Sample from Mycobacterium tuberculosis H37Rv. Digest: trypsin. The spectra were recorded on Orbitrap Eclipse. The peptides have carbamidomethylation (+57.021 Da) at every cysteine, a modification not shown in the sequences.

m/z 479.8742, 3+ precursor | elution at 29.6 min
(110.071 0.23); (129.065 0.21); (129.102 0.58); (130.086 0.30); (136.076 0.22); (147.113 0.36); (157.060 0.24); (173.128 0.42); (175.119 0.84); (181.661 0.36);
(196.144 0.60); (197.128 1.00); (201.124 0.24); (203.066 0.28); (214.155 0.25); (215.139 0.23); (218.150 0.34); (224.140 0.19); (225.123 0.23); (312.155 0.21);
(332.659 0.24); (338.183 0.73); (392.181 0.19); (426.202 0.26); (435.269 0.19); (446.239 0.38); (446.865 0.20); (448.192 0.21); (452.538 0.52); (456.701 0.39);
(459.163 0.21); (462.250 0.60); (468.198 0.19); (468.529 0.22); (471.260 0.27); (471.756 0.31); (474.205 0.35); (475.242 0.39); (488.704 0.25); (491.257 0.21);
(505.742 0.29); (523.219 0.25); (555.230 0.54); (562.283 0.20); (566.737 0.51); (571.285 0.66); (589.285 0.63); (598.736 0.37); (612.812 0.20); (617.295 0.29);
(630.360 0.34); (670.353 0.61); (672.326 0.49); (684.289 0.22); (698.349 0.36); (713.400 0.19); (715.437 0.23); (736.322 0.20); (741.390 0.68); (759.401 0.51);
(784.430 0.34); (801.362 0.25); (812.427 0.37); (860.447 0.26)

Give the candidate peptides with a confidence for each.
QLSDEEM(ox)NHYR - 99%

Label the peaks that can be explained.
immonium H at 110.07, immonium Y at 136.08, y1 at 175.12, a2 at 214.16, b2-H2O at 224.14, b2-NH3 at 225.12, b3-NH3 at 312.16, y2 at 338.18, b4-H2O at 426.20, y3 at 475.24, y7-H2O²⁺ at 488.70, y9-CH4SO²⁺ at 566.74, y4 at 589.29, y9²⁺ at 598.74, y5-CH4SO at 672.33, b6-H2O at 684.29, y5 at 736.32, y6-CH4SO at 801.36
Probable second peptide in the scan: RGDLEVAAK, 2+, precursor 479.77. Ions: y1 at 147.11, y2 at 218.15, b5 at 571.29, b6 at 670.35, b7 at 741.39, b8 at 812.43